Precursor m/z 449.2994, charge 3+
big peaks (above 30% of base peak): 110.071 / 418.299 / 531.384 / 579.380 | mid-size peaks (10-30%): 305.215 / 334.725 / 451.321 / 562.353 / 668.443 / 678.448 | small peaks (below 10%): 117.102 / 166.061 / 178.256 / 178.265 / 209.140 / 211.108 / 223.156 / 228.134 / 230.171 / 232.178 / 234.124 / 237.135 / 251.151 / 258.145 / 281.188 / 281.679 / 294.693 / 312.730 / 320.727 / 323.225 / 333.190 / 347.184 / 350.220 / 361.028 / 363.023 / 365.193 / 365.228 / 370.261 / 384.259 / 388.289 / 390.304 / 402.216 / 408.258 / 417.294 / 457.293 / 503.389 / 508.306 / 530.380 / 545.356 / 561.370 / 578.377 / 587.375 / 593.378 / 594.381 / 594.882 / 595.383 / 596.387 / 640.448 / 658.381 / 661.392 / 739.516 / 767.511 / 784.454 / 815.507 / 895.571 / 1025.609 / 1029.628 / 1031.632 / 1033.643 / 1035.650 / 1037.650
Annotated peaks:
  451.32 y1 +K(tmtpro)
  678.45 y4 +AGV
  815.51 y5 +H
  408.26 y5(2+)
  418.30 b1 +(tmtpro)-I
  531.38 b2 +I
  668.44 b3 +H
  334.73 b3(2+)
  895.57 b6 +AGV
  390.30 a1
  503.39 a2
  640.45 a3
  223.16 int(IH-28)
  228.13 int(AGV)
  251.15 int(IH)
  365.19 int(HAGV)
  110.07 imm H
  305.22 intact tag
First choice: (tmtpro)-IIHAGVK(tmtpro) (low, 60%)
Observed mass: 1344.876 Da

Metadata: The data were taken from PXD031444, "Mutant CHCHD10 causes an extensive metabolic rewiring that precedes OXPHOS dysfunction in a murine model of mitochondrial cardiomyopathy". The material is from Mus musculus. Recorded for this sample: material: heart. Cleavage enzyme: trypsin. Instrument and fragmentation method: Orbitrap Fusion Lumos, HCD.